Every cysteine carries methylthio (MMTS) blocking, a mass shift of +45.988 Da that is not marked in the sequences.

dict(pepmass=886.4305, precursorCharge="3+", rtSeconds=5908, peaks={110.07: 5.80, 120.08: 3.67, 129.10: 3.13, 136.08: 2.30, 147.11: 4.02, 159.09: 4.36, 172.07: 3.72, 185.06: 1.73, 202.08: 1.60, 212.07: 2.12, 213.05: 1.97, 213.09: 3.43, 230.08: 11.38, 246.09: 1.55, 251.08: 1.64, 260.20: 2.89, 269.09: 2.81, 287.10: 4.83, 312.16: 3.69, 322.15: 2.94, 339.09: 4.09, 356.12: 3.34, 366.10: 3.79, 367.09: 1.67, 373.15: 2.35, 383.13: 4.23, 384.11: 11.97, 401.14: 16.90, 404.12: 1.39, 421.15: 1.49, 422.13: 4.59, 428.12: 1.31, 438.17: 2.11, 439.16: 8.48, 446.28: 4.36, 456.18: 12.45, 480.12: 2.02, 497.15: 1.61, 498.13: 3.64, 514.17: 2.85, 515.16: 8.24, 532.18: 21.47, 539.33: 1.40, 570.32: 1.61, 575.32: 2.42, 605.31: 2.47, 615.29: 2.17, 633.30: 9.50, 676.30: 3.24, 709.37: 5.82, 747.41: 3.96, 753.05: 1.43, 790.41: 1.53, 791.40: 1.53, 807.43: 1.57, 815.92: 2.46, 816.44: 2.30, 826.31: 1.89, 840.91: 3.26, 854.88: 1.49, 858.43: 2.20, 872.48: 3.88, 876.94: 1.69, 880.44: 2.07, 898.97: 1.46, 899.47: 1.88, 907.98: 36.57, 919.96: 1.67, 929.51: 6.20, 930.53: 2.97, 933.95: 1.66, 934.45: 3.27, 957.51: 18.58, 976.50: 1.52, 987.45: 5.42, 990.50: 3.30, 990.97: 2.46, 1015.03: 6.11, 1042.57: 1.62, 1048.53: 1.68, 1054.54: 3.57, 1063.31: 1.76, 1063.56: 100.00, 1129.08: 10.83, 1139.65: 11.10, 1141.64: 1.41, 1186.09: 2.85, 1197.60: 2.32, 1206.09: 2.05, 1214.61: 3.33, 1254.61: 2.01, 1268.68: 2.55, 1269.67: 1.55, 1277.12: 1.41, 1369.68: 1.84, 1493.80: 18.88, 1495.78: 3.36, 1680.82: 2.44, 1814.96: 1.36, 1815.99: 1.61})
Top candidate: DNGNMPDVPSHPQEPLGPSLEWLK
How sure: weak, 50%
Also possible: DNGNMPDVPSHPQEPLGPSLEWIK (weak, 50%)
These differ only by I and L, which have the same mass.
Peak labels (best match):
* 1063.56 = y19^2+
* 907.98 = y16^2+
* 532.18 = b5
* 1493.80 = y13
* 957.51 = y17^2+
* 401.14 = b4
* 384.11 = b4-17
* 230.08 = b2
* 1139.65 = y10
* 1129.08 = y20^2+
* 633.30 = int PDVPSH
* 515.16 = b5-17
* 929.51 = y8
* 1015.03 = y18^2+
* 110.07 = imm. H
* 287.10 = b3
* 446.28 = y3
* 159.09 = imm. W
* 383.13 = b4-18
* 147.11 = y1
* 747.41 = y13^2+
* 872.48 = y7
* 172.07 = int NG
* 312.16 = int PDV
* 1054.54 = y19-18^2+
* 213.09 = int PD
* 1214.61 = y22^2+
* 676.30 = int PSHPQE
* 129.10 = y1-18
* 322.15 = int PSH
* 260.20 = y2
* 1186.09 = y21^2+
* 514.17 = b5-18
* 269.09 = b3-18
* 1268.68 = y11
* 815.92 = y14^2+
* 575.32 = y4
* 373.15 = a4
* 212.07 = b2-18
* 880.44 = precursor-18^3+
* 1206.09 = y22-17^2+
* 213.05 = b2-17
* 826.31 = b8-17
* 899.47 = y16-17^2+
* 570.32 = y10^2+
* 202.08 = a2
* 807.43 = y14-17^2+
* 246.09 = int NM
* 898.97 = y16-18^2+
* 1814.96 = y16

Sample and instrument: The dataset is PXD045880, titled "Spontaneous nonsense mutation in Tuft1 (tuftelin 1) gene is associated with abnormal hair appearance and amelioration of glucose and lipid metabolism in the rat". Sample from Rattus norvegicus. Conditions of this sample: strain: BXH6 recombinant inbred; material: liver; genotype: Tuft1 nonsense mutant. The protease here was trypsin. Precursors were fragmented using HCD; instrument: Orbitrap Exploris 480.